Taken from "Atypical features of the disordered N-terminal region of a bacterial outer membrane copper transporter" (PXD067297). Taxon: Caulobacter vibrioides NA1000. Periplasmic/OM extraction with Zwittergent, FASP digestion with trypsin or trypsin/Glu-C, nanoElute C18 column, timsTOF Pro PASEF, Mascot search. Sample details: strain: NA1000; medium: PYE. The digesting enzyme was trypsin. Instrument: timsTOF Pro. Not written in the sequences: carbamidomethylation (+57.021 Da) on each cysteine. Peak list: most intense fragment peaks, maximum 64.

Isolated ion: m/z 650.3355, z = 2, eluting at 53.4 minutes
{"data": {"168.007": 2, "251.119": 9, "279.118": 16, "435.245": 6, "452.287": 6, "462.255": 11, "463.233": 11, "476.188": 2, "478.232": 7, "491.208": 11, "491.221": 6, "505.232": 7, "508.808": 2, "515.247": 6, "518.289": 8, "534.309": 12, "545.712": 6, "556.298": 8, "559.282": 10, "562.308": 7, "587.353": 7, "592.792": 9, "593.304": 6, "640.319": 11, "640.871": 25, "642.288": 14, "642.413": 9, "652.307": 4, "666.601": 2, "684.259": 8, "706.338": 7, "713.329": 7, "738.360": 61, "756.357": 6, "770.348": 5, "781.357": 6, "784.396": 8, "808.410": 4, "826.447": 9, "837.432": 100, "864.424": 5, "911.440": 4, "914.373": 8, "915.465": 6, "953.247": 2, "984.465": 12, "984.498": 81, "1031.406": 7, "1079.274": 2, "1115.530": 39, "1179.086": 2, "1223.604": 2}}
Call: ALMFVFEDLSK
Est. probability: 99%
Modifications: none
Elemental formula: C61H94N12O17S
Precursor error: -1.2 ppm
Intensity explained: 52%
Bonds covered: 5 of 10
Protein: Flagellar motor switch protein FliG (fliG, Q04955)
Taxon: Caulobacter vibrioides
Measured neutral mass: 1298.656 Da
Fragment assignments: 837.432 [y7] | 984.498 [y8] | 738.360 [y6] | 1115.530 [y9] | 534.309 [a5] | 462.255 [y4] | 463.233 [b4] | 491.208 [VFED internal] | 562.308 [b5]